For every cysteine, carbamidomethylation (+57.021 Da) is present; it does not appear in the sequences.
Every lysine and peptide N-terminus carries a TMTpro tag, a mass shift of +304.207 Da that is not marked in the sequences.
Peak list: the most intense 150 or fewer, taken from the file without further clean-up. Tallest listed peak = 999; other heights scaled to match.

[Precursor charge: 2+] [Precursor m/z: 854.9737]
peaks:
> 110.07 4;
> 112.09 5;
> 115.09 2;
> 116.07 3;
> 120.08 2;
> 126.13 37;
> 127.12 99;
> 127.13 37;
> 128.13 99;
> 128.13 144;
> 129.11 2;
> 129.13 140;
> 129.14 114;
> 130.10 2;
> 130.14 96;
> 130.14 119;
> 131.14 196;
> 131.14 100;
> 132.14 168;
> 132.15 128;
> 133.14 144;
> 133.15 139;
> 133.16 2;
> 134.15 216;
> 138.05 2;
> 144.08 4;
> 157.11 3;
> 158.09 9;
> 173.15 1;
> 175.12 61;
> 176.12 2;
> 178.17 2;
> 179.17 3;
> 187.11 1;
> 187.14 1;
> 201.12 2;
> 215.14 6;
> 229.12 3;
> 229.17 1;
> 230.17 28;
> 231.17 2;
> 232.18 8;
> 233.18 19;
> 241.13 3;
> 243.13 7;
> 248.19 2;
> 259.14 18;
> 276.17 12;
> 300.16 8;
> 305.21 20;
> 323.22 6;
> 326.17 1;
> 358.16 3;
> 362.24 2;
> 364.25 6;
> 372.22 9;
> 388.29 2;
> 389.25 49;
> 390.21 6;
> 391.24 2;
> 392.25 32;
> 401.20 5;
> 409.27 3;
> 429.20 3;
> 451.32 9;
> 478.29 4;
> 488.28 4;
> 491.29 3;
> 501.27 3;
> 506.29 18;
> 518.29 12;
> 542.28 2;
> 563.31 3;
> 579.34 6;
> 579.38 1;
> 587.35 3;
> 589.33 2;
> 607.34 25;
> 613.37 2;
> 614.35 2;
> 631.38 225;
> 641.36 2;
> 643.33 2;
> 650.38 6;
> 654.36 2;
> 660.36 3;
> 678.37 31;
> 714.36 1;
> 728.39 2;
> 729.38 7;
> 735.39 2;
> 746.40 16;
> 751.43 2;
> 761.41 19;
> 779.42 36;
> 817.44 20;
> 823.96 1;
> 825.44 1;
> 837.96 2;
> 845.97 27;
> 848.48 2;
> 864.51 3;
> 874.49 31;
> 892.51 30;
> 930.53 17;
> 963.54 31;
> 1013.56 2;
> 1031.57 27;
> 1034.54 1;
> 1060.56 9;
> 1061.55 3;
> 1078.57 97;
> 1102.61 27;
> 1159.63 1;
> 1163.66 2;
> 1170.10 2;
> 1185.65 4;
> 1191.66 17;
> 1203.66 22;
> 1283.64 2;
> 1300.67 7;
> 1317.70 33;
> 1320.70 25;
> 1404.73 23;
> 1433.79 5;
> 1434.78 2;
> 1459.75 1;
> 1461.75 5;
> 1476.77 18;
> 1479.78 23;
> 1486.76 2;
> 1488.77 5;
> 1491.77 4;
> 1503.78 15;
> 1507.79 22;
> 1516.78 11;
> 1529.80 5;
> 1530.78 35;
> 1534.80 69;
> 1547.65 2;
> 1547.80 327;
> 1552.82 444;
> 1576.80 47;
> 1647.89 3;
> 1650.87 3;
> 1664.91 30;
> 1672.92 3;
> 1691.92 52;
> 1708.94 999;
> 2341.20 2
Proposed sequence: SNTATLADIEITR (99%)
Chemical formula: C66[13C]7H126N18[15N]2O26
Precursor error: +0.0 ppm
Matched intensity: 76%
Bonds covered: 12 of 12
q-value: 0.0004
Organism: Python bivittatus
Stretches of unproven order: none
What each peak is:
- 175.12: y1
- 276.17: y2
- 389.25: y3
- 518.29: y4
- 631.38: y5
- 746.40: y6
- 817.44: y7
- 930.53: y8
- 1031.57: y9
- 1102.61: y10
- 1203.66: y11
- 1317.70: y12
- 392.25: b1
- 506.29: b2
- 607.34: b3
- 678.37: b4
- 779.42: b5
- 892.51: b6
- 963.54: b7
- 1078.57: b8
- 1191.66: b9
- 1320.70: b10
- 1433.79: b11
- 157.11: y1-H2O
- 158.09: y1-NH3
- 259.14: y2-NH3
- 372.22: y3-NH3
- 501.27: y4-NH3
- 613.37: y5-H2O
- 614.35: y5-NH3
- 728.39: y6-H2O
- 729.38: y6-NH3
- 1013.56: y9-H2O
- 1185.65: y11-H2O
- 1300.67: y12-NH3
- 488.28: b2-H2O
- 589.33: b3-H2O
- 660.36: b4-H2O
- 761.41: b5-H2O
- 874.49: b6-H2O
- 1060.56: b8-H2O
- 1061.55: b8-NH3
- 364.25: a1
- 478.29: a2
- 579.34: a3
- 650.38: a4
- 751.43: a5
- 864.51: a6
- 1163.66: a9
- 845.97: parent-H2O^2
- 1708.94: parent
- 300.16: int(LAD)
- 358.16: int(DIE)
- 401.20: int(TLAD)
- 429.20: int(ADIE)
- 112.09: immonium R-NH3
- 129.11: immonium R
- 305.21: tag ion
- 126.13: reporter
- 127.12: reporter
- 127.13: reporter
- 128.13: reporter
- 128.13: reporter
- 129.13: reporter
- 129.14: reporter
- 130.14: reporter
- 130.14: reporter
- 131.14: reporter
- 131.14: reporter
- 132.14: reporter
- 132.15: reporter
- 133.14: reporter
- 133.15: reporter
- 133.16: reporter
- 134.15: reporter
- 176.12: y1 13C
- 1434.78: b11 13C

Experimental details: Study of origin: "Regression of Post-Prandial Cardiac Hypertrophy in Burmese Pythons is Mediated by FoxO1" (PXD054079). Sample origin: Python bivittatus. Recorded for this sample: material: heart ventricle tissue; mixed: pooled feeding timepoints (TMT multiplex). Protease used: trypsin. Measurements were performed with Q Exactive HF-X as the instrument. Charge deconvolution was applied to those fragments whose charge was readable.